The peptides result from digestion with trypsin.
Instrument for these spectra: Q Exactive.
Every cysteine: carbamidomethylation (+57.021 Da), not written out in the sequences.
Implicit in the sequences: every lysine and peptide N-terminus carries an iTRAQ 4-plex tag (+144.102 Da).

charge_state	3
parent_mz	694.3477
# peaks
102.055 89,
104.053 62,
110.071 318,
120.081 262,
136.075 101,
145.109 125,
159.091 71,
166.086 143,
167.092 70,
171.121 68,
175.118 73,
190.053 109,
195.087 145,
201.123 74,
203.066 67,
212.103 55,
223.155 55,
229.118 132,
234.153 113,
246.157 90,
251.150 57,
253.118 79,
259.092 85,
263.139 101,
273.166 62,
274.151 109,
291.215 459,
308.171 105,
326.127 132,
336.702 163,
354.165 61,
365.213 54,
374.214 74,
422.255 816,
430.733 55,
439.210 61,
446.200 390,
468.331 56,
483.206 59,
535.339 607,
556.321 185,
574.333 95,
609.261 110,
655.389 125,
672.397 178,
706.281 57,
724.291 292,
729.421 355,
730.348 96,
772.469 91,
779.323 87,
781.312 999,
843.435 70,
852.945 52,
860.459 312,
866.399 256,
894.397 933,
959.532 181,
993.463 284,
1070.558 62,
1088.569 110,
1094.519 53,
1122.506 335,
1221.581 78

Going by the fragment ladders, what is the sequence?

The precursor ion at m/z 694.3477 carries charge 3+, so its neutral mass is 2080.021 Da.

The y series is read from the C-terminus and starts from water plus a proton (19.018):
y1 291.215: +272.197 = K(+144.10)
y2 422.255: +131.040 = M
y3 535.339: +113.084 = L/I
y4 672.397: +137.058 = H
y5 729.421: +57.024 = G
y6 860.459: +131.038 = M
y7 959.532: +99.073 = V
y8 1088.569: +129.037 = E
What is left from the last y ion to MH+: 992.46 = a gap, left open

For the b series, read from the N-terminus and start from a proton (1.007):
b1 274.151: +273.144 = E with the terminal +144.10
b3 446.200: +172.049 = a mass that would fit D + G
b4 609.261: +163.061 = Y
b5 724.291: +115.030 = D
b6 781.312: +57.021 = G
b7 894.397: +113.085 = L/I
b8 993.463: +99.066 = V
b9 1122.506: +129.043 = E
b10 1221.581: +99.075 = V

That gives E{172.049}YDGLVEVMGHLMK; these steps do not settle the rest. Read L as L or I.

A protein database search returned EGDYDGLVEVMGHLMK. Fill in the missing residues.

GD accounts for the 172.049 gap (calc. 172.048).
Calculated mass 2080.021 Da; observed 2080.021 Da.

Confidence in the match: 99%
Peak assignments: 102.06 is immonium E, 104.05 is immonium M, 110.07 is immonium H, 136.08 is immonium Y, 145.11 is intact tag, 167.09 is int(GH-CO), 195.09 is int(GH), 201.12 is int(VE-CO), 223.16 is int(HL-CO), 229.12 is int(VE), 246.16 is a1, 251.15 is int(HL), 274.15 is b1, 291.22 is y1, 308.17 is int(GHL), 326.13 is int(MGH), 336.70 is y4 2+, 365.21 is y5 2+, 422.26 is y2, 430.73 is y6 2+, 439.21 is int(MGHL), 446.20 is b3, 535.34 is y3, 609.26 is b4, 672.40 is y4, 706.28 is b5-H2O, 724.29 is b5, 729.42 is y5, 781.31 is b6, 843.44 is y6-NH3, 860.46 is y6, 866.40 is a7, 894.40 is b7, 959.53 is y7, 993.46 is b8, 1070.56 is y8-H2O, 1088.57 is y8, 1122.51 is b9, 1221.58 is b10